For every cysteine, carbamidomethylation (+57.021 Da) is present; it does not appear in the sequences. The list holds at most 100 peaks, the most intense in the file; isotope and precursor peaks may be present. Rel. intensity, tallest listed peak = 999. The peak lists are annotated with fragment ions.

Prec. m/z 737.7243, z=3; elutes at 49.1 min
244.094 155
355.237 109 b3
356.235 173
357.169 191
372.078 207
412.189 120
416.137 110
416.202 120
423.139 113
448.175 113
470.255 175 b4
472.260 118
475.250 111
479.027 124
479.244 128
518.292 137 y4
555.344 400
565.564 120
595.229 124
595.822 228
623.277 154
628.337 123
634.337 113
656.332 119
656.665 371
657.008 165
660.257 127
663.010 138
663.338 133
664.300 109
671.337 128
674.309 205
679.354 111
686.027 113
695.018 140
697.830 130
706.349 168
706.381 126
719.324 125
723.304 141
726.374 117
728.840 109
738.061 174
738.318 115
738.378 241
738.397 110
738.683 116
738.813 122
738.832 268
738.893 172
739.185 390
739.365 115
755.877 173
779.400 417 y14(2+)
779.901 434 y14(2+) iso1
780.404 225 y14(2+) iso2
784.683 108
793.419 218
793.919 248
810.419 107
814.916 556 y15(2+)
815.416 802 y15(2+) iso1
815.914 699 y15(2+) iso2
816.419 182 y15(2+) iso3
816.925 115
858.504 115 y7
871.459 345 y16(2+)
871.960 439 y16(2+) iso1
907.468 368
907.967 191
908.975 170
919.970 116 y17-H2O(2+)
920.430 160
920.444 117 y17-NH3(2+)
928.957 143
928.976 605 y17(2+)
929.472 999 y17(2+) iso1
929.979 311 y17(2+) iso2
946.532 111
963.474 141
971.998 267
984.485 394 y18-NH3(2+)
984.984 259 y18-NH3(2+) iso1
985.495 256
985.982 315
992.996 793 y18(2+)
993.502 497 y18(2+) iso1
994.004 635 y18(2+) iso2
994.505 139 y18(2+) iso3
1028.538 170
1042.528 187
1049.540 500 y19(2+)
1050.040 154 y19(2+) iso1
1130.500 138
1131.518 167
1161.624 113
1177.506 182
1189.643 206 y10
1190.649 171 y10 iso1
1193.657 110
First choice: ILQDIASGSHPFSQVLKEAK[Carbamyl]
Confidence: 0.35
Alternatives: none
Precursor neutral mass: 2210.151 Da

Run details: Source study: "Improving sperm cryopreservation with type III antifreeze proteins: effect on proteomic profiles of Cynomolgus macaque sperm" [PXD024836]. Protein digestion was performed with trypsin. Run on timsTOF Pro.